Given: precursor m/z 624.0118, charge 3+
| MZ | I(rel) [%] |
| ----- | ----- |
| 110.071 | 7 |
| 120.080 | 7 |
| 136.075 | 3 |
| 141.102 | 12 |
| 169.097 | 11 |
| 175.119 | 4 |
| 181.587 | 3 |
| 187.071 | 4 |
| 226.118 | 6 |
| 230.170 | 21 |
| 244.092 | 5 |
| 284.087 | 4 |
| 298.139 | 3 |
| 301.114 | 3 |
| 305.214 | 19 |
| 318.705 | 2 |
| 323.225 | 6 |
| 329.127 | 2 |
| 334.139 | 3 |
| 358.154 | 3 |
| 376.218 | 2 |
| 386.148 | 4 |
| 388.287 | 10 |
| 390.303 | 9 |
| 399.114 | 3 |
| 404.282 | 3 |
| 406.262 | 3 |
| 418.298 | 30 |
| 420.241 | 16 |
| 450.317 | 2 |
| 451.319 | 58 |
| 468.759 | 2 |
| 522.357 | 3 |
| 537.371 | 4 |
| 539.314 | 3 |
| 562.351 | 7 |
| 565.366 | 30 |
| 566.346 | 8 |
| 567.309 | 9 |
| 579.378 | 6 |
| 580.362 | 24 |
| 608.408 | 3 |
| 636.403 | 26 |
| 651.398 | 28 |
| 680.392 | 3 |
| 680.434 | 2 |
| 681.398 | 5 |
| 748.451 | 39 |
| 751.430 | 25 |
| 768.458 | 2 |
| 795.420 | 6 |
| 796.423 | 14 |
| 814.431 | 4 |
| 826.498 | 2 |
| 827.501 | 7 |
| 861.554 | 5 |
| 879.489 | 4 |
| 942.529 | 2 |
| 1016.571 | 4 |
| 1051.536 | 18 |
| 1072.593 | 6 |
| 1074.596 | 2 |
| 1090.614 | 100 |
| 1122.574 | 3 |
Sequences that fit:
#1 [TMTpro]-LFADQGDAPAEK[TMTpro] - 99%
Modified residues: a TMTpro tag on the N-terminus and a TMTpro tag on K12
Formula: C71[13C]14H134N16[15N]4O26
Monoisotopic mass: 1869.0129 Da
Precursor mass error: +0.3 ppm
Share of listed intensity explained: 55%
Bonds covered: 10 of 11
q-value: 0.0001
From protein: Scm polycomb group protein like 2 (Scml2, B1AVB3)
Protein's organism: Mus musculus
Precursor neutral mass: 1869.014 Da
Stretches of unproven order: G6-D7
Annotation: y1 451.319; y2 580.362; y3 651.398; y4 748.451; b1 418.298; b2 565.366; b3 636.403; b4 751.430; b5 879.489; b7 1051.536; b8 1122.574; y2-H2O 562.351; a1 390.303; a2 537.371; a3 608.408; int AP-CO 141.102; int AP 169.097; int AD 187.071; int DQ 244.092; int PAE 298.139; int DQG 301.114; int FAD 334.139; immonium F 120.080; tag ion 305.214

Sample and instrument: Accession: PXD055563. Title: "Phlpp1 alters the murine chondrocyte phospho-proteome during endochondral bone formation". Species: Mus musculus. Sample conditions: material: chondrocytes; extract: total protein (unenriched); fraction: 04. The peptides come from proteins digested with trypsin. Spectra were acquired on Orbitrap Fusion Lumos.